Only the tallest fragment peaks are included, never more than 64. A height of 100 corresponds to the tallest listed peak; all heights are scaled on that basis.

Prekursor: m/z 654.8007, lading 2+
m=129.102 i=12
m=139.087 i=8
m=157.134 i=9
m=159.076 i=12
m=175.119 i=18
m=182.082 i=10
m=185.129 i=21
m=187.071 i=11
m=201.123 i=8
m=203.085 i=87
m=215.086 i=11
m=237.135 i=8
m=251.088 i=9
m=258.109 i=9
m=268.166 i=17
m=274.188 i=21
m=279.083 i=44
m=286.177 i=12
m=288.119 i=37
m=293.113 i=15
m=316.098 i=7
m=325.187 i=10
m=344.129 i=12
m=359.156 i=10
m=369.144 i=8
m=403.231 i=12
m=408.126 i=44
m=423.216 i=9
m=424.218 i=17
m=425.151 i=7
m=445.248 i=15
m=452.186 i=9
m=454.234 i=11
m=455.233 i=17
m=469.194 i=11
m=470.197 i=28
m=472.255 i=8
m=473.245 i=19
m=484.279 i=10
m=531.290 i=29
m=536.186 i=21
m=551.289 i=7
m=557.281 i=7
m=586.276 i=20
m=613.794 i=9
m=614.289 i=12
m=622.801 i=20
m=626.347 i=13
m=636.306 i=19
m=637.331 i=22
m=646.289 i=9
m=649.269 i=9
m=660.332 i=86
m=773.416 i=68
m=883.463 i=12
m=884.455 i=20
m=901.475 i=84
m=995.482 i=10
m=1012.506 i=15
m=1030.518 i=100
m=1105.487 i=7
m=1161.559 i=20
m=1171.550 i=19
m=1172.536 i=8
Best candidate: M(+15.99)MEQIEQEVR (probable, 95%)
Modifications: oxidation on M1
Molecular formula: C52H89N15O20S2
Calculated mass: 1307.5850 Da
Share of listed intensity explained: 52%
Cleavages seen: 9 of 9
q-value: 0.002
Protein match: Gamma-glutamyl phosphate reductase (proA, A0A1M6FHS5)
Neutral mass: 1307.587 Da
Fragment annotation: {"175.119": "y1", "215.086": "b2-CH4SO", "251.088": "a2", "258.109": "int(EQ)", "274.188": "y2", "279.083": "b2", "344.129": "b3-CH4SO", "403.231": "y3", "408.126": "b3", "531.290": "y4", "536.186": "b4", "622.801": "prec-CH4SO 2+", "646.289": "prec-NH3 2+", "649.269": "b5", "660.332": "y5", "773.416": "y6", "883.463": "y7-H2O", "884.455": "y7-NH3", "901.475": "y7", "1012.506": "y8-H2O", "1030.518": "y8", "1161.559": "y9"}

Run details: Experimental condition: organism: Desulfofundulus kuznetsovii; strain: TPOSR; material: cells; genotype: wild type; treatment: electron donor: lactate (control); dose: 20 mM; time: mid-exponential phase; setting: 55 °C. Enzyme used for proteolysis: trypsin. Measured on Orbitrap Exploris 480 (HCD).